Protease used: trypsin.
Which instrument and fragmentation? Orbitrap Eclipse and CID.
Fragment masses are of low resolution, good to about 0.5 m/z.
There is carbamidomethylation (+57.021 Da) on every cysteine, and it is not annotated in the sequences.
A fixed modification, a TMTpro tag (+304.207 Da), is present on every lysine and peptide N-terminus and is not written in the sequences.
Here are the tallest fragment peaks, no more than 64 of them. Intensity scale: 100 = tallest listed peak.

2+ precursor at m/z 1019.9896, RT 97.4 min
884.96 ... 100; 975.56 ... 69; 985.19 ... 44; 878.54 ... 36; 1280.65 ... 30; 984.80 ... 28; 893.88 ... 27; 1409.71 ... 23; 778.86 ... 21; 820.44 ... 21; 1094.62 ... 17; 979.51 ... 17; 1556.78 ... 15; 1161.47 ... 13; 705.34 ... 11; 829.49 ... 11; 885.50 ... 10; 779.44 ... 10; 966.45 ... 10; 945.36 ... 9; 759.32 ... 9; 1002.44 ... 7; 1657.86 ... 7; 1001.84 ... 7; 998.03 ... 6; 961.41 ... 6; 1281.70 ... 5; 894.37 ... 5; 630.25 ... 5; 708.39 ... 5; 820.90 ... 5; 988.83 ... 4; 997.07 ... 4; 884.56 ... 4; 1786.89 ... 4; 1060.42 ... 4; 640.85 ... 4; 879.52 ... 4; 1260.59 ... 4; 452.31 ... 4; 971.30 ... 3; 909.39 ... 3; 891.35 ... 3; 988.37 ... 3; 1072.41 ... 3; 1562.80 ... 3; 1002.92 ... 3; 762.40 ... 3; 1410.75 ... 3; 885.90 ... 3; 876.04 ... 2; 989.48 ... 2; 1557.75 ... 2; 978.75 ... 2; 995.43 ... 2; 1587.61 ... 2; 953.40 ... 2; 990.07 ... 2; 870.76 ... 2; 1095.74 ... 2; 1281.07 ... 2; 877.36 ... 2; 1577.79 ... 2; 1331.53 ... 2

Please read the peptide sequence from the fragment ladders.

The neutral mass calculated from the precursor m/z 1019.9896 and charge 2+ is 2037.965 Da.

y ladder as read from the C-terminus, with water plus a proton (19.018) as the base:
y(n) 630.25: +611.23 = a gap, left open
y(n) 759.32: +129.07 = E
y(n) 945.36: +186.04 = W
y(n) 1060.42: +115.06 = D
y(n) 1161.47: +101.05 = T
y(n) 1260.59: +99.12 = V
y(n) 1331.53: +70.94 = A
y(n) 1587.61: +256.08 = maybe Q + Q
Intact peptide (MH+) less the final y ion: 451.36 = F with the terminal +304.21

In the b series, reading runs from the N-terminus and begins at a proton (1.007):
b1 452.31: +451.30 = F with the terminal +304.21
b3 708.39: +256.08 = maybe Q + Q
b4 779.44: +71.05 = A
b5 878.54: +99.10 = V
b6 979.51: +100.97 = T
b7 1094.62: +115.11 = D
b8 1280.65: +186.03 = W
b9 1409.71: +129.06 = E
b10 1556.78: +147.07 = F
b11 1657.86: +101.08 = T
b12 1786.89: +129.03 = E
Final b -> MH+ less water: 234.07 = perhaps A + Y, or F + S, or H + P, or M(+15.99) + S (order unknown)

These steps get as far as F<256.08>AVTDWEFTE<234.07>, leaving the gaps open.

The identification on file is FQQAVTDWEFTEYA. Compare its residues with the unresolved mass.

The gap of 256.08 is QQ, calculated 256.117.
The gap of 234.07 is YA, calculated 234.100.
Total: 2037.964 Da calculated, 2037.965 Da from the precursor.

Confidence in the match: 0.99
Ions assigned:
y5+	630.25
y6+	759.32
y7+	945.36
y8+	1060.42
y9+	1161.47
y10+	1260.59
y11+	1331.53
y13+	1587.61
b1+	452.31
b3+	708.39
b4+	779.44
b5+	878.54
b6+	979.51
b7+	1094.62
b8+	1280.65
b9+	1409.71
b10+	1556.78
b11+	1657.86
b12+	1786.89
b4-NH3+	762.40
b6-H2O+	961.41
b5+ M+1	879.52
b7+ M+1	1095.74
b9+ M+1	1410.75
b10+ M+1	1557.75